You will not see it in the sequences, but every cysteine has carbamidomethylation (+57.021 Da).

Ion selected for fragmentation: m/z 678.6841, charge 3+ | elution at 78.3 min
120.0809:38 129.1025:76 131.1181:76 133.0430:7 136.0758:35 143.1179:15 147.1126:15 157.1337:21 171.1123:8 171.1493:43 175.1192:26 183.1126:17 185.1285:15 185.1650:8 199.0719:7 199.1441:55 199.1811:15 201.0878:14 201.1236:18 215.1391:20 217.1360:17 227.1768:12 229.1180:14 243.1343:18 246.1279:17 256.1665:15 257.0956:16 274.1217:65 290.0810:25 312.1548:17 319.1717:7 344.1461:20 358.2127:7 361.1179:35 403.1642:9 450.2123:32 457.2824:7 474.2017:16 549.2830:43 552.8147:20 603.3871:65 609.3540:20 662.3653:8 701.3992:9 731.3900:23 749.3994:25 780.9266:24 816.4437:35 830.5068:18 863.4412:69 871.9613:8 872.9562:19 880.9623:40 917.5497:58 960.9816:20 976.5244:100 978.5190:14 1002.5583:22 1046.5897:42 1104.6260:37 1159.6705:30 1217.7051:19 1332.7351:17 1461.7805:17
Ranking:
#1 LCEAVEDLKLNSLVMGSR | 0.99
PTMs: only the fixed ones
Calculated mass: 2033.0285 Da
Mass error: +0.9 ppm
Explained intensity: 52%
Order not fixed by the main ion series: G16-S17
Annotated peaks: 133.0430 [imm. C(cam)]; 143.1179 [AV-CO internal]; 171.1123 [AV internal]; 175.1192 [y1]; 183.1126 [SL-H2O internal]; 201.0878 [EA internal]; 201.1236 [SL internal]; 229.1180 [VE internal]; 246.1279 [a2]; 274.1217 [b2]; 290.0810 [CE internal]; 319.1717 [y3]; 344.1461 [VED internal]; 361.1179 [CEA internal]; 403.1642 [b3]; 450.2123 [y4]; 474.2017 [b4]; 549.2830 [y5]; 552.8147 [y10++]; 609.3540 [y11++]; 662.3653 [y6]; 731.3900 [y13++]; 749.3994 [y7]; 780.9266 [y14++]; 816.4437 [y15++]; 863.4412 [y8]; 871.9613 [y16-H2O++]; 880.9623 [y16++]; 960.9816 [y17++]; 976.5244 [y9]; 1104.6260 [y10]; 1217.7051 [y11]; 1332.7351 [y12]; 1461.7805 [y13]
Probable co-eluting peptide: VVIESGAVPIFVK/2 at m/z 679.41, with 147.1126 [y1]; 199.1441 [b2]; 603.3871 [y5]; 917.5497 [y9]; 1046.5897 [y10]; 1159.6705 [y11]

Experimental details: Sample: Solanum lycopersicum. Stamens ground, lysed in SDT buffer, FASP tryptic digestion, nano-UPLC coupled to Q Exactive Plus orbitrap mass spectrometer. Experimental condition: strain: Micro-Tom; material: stamens from 10 mm floral buds. Digest: trypsin.